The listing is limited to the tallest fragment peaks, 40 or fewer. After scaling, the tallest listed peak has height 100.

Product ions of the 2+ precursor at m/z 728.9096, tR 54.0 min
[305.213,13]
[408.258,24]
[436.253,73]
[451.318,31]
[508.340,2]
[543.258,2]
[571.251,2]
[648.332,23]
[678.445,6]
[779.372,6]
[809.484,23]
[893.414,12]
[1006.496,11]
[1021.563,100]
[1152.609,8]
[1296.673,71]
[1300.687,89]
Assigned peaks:
- whole tag, 305.213
- a1, 408.258
- b1, 436.253
- y1, 451.318
- internal PDMNI, 571.251
- b3, 648.332
- y3, 678.445
- b4, 779.372
- y4, 809.484
- b5, 893.414
- b6, 1006.496
- y6, 1021.563
ID: [TMTpro]-MPDMNIK[TMTpro] (confident)
Molecular formula: C51[13C]14H111N11[15N]4O17S2; Calculated monoisotopic mass: 1455.8075 Da; Precursor error: -1.9 ppm; Intensity explained: 66%; Bond coverage: 5 of 6; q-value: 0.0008; From protein: Neuroblast differentiation-associated protein AHNAK (AHNAK, Q09666); Residues: 3533-3539; Protein's organism: Homo sapiens; Measured neutral mass: 1455.805 Da; Residues whose order the peaks leave open: P2-D3

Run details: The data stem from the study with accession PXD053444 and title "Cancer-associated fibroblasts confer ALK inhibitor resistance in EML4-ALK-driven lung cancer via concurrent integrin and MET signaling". Taxon: Homo sapiens. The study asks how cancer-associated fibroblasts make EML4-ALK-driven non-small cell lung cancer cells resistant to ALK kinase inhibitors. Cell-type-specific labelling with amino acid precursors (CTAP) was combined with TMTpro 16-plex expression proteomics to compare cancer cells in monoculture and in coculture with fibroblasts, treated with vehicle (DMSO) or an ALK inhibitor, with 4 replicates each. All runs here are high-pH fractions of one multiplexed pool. Sample conditions: run type: fraction series; extract: whole proteome (no phospho-enrichment); tmt channels: vehicle (DMSO) or ALK inhibitor (AL1), monoculture or coculture with fibroblasts, 4 replicates each; fraction: 19. Peptides were generated by digestion with trypsin. Note that the instrument was Q Exactive.